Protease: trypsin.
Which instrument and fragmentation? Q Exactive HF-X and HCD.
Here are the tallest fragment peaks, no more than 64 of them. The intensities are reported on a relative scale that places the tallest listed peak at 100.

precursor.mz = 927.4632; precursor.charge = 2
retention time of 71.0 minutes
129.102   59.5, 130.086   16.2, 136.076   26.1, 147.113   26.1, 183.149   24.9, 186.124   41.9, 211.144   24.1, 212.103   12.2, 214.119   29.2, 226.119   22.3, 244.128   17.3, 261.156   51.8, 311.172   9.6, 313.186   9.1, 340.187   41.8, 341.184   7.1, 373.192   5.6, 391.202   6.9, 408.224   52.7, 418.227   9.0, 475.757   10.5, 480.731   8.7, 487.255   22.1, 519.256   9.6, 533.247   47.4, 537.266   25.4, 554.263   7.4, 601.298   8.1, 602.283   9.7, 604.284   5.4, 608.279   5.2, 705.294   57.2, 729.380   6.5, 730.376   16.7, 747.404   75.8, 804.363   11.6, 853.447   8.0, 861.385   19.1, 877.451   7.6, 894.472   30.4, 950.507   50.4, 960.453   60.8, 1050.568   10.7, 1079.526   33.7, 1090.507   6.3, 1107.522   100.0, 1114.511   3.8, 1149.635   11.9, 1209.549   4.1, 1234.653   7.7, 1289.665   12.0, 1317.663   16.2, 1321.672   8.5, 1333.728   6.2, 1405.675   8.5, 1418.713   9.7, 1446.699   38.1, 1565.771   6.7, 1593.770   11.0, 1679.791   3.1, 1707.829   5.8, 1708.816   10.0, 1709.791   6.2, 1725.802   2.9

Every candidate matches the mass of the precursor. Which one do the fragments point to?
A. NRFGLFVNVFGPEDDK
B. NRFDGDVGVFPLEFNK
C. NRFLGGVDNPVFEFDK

Final answer: B, NRFDGDVGVFPLEFNK.

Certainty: firm
Fragment ions: y1-H2O+ 129.102; y1-NH3+ 130.086; y1+ 147.113; internal PL-CO 183.149; internal PL 211.144; y2-NH3+ 244.128; y2+ 261.156; internal PLE 340.187; y3+ 408.224; b9++ 480.731; internal FPLE 487.255; y4-H2O+ 519.256; b4+ 533.247; y4+ 537.266; b10++ 554.263; internal PLEFN 601.298; b6+ 705.294; y6-NH3+ 730.376; y6+ 747.404; b7+ 804.363; b8+ 861.385; y7-NH3+ 877.451; y7+ 894.472; b9+ 960.453; y9+ 1050.568; a10+ 1079.526; b10+ 1107.522; y10+ 1149.635; a12+ 1289.665; b12+ 1317.663; y12+ 1321.672; a13+ 1418.713; b13+ 1446.699; y14-H2O+ 1565.771; b14+ 1593.770